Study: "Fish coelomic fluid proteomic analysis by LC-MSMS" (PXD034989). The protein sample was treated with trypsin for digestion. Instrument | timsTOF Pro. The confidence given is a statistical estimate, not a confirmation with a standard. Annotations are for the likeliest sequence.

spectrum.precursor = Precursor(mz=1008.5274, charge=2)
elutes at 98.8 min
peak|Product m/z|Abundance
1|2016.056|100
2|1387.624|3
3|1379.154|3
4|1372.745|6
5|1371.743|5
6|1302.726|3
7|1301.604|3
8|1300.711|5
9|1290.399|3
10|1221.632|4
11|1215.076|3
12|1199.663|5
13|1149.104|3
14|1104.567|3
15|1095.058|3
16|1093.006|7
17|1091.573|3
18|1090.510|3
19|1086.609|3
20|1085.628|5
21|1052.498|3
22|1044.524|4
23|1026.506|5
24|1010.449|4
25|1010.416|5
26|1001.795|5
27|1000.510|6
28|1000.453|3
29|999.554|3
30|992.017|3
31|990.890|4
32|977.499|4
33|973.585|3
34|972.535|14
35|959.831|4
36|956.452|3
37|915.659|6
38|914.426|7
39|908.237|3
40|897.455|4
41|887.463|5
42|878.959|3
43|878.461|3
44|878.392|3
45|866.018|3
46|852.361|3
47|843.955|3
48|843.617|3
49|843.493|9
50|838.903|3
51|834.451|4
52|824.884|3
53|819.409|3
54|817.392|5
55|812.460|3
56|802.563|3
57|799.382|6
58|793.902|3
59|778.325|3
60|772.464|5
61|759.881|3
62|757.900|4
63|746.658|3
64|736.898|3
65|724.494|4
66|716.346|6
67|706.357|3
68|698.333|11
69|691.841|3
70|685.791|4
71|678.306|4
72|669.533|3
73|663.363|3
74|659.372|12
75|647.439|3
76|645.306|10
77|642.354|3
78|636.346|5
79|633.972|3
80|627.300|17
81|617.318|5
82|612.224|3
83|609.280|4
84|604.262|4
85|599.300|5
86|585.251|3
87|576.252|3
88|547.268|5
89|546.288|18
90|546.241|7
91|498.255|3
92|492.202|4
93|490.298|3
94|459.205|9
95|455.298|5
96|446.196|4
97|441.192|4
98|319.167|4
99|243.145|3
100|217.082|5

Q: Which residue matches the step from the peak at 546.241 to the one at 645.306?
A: Gap 99.065: valine (V), residue mass 99.068.

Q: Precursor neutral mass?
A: The expression (m/z − 1.00728) × 2 evaluates to 2015.040 Da.

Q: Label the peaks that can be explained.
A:
y4: 546.288
y5: 659.372
y6: 772.464
y7: 843.493
y8: 972.535
y9: 1085.628
y10: 1199.663
y11: 1300.711
y12: 1371.743
y15(2+): 843.955
y16(2+): 887.463
b4: 459.205
b5: 546.241
b6: 645.306
b7: 716.346
b8: 817.392
b10: 1044.524
y5-17: 642.354
y16-18(2+): 878.461
y16-17(2+): 878.959
b4-18: 441.192
b6-18: 627.300
b7-18: 698.333
b8-18: 799.382
b10-18: 1026.506
a6: 617.318
precursor: 2016.056
y12 13C: 1372.745

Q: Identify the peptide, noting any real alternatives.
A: EISESVATNIEALIEELR [very high, 99%]

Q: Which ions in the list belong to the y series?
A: y4, y5, y6, y7, y8, y9, y10, y11, y12, y15 and y16.

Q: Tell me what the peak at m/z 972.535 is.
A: That peak, m/z 972.535, is y8: the last 8 residues (EALIEELR), charge 1+.